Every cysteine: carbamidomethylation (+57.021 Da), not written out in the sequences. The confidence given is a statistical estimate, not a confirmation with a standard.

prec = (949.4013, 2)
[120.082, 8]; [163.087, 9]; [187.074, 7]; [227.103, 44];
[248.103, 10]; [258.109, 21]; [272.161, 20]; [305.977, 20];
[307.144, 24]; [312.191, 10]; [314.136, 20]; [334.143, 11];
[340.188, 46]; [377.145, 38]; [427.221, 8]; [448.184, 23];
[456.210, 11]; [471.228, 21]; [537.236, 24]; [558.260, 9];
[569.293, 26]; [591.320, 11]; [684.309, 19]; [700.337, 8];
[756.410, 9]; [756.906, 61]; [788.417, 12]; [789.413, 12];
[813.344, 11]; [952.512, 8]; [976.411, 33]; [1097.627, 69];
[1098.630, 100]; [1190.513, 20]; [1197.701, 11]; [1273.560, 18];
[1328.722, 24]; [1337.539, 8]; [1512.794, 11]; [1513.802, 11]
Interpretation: [Carbamyl]-FGEALM[Oxidation]DVYEFTECK (prob. 0.85); alternatively another sequence or form (prob. 0.15)
Modified residues: carbamylation on the N-terminus and oxidation on M6
Formula: C83H120N18O29S2
Theoretical neutral mass: 1896.7910 Da
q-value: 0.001
Protein match: Spore-coat protein, manganese catalase (cotCB, Q189E4)
Position in protein: 173-187
Protein's organism: Clostridioides difficile
Measured neutral mass: 1896.788 Da
Residues whose order the peaks leave open: F1-G2, D7-V8, T12-E13, C14-K15
Fragment matches: Imm-F at 120.082; a1 at 163.087; b2 at 248.103; int GEA at 258.109; y2 at 307.144; b3 at 377.145; b4 at 448.184; y4 at 537.236; y5 at 684.309; y6 at 813.344; y7 at 976.411; y9 at 1190.513; y10 at 1337.539

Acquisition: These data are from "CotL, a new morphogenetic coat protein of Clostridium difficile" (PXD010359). The sample under study is from Clostridioides difficile 630. The sample: strain: 630; material: spores; extract: total spore proteins, urea 8 M. Proteins were cut into peptides with trypsin. For these measurements the instrument was Q Exactive HF and fragmentation was done by HCD.